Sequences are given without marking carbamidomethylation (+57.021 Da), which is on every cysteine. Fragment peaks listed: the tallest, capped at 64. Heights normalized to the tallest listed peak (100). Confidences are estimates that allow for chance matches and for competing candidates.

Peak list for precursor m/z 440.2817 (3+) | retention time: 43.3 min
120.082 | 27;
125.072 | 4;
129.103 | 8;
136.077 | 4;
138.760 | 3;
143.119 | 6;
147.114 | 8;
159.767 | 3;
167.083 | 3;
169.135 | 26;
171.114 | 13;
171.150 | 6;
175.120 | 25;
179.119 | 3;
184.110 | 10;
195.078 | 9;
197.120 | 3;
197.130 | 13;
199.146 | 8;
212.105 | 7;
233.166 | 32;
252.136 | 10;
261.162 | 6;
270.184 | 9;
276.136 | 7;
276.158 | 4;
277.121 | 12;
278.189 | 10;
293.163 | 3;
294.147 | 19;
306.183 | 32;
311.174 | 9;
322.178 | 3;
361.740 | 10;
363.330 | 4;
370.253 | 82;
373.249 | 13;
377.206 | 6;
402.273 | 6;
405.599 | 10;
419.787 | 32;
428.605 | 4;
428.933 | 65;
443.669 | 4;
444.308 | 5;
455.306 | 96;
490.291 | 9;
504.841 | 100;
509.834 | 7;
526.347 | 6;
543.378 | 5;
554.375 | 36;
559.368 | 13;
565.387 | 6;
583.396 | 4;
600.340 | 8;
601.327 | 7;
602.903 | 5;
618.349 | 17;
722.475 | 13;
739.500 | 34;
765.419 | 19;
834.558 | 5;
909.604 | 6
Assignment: NPVVAVPVVLRR
Est. probability: 0.99
Molecular formula: C60H107N19O14
Precursor error: -0.9 ppm
Backbone bonds with an ion: 9 of 11
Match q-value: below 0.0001
Measured neutral mass: 1317.823 Da
Residues the ladder does not order: P7-V8, L10-R11
Ion assignments: 143.119 internal VA-CO; 169.135 internal PV-CO; 171.114 internal VA; 171.150 internal VV-CO; 175.120 y1; 184.110 a2; 195.078 b2-NH3; 197.130 internal PV; 199.146 internal VV; 212.105 b2; 270.184 internal VVA; 293.163 b3-H2O; 294.147 b3-NH3; 311.174 b3; 361.740 y6-NH3 2+; 370.253 y6 2+; 402.273 y11 3+; 419.787 y7 2+; 444.308 y3; 455.306 y8 2+; 504.841 y9 2+; 526.347 y4-NH3; 543.378 y4; 554.375 y10 2+; 565.387 internal PVVLR; 602.903 y11 2+; 722.475 y6-NH3; 739.500 y6; 909.604 y8

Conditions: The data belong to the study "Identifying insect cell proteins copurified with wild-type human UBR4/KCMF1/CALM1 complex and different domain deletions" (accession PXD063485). Sample: Trichoplusia ni. Sample details: strain: High Five cells; material: purified recombinant human UBR4/KCMF1/CALM1 complex with copurified insect proteins; extract: HisTrap affinity and size-exclusion purification. Protease for the digest: trypsin. Acquisition: HCD on Orbitrap Exploris 480.